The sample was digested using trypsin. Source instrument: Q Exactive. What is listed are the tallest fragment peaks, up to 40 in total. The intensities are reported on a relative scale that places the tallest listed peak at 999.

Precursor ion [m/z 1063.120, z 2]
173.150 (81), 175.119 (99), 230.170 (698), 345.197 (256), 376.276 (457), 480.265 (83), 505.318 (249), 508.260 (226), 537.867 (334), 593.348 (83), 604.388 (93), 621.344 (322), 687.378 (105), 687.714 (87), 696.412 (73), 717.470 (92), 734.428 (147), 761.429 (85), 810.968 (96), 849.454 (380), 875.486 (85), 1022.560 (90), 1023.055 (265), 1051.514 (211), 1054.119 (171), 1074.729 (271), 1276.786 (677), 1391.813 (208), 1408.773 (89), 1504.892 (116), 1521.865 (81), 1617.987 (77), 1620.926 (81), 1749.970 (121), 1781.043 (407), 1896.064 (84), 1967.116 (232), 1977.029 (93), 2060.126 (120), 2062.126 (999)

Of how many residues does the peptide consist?
12 residues.

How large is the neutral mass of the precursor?
2124.225 Da. Working: subtract the proton mass 1.00728 from the m/z, then multiply by 2.

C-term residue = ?
K, that is, lysine.

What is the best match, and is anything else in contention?
[TMT6plex]-DYLIDSDK[TMT6plex]LVEK[TMT6plex] (confident, 99%)

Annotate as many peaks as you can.
376.28: y1; 505.32: y2; 604.39: y3; 717.47: y4; 1074.73: y5; 1276.79: y7; 1391.81: y8; 696.41: y8 2+; 1504.89: y9; 1617.99: y10; 1781.04: y11; 345.20: b1; 508.26: b2; 621.34: b3; 734.43: b4; 849.45: b5; 1051.51: b7; 1408.77: b8; 1521.87: b9; 761.43: b9 2+; 1620.93: b10; 810.97: b10 2+; 1749.97: b11; 875.49: b11 2+; 480.27: a2; 593.35: a3; 1054.12: parent-H2O 2+; 230.17: tag ion

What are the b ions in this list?
b1, b2, b3, b4, b5, b7, b8, b9, b10 and b11.

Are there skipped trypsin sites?
Number missed: 1, directly after K8.

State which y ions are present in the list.
y1, y2, y3, y4, y5, y7, y8, y9, y10 and y11.

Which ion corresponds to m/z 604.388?
What appears at m/z 604.388 is y3, namely the last 3 residues (VEK), charge 1+.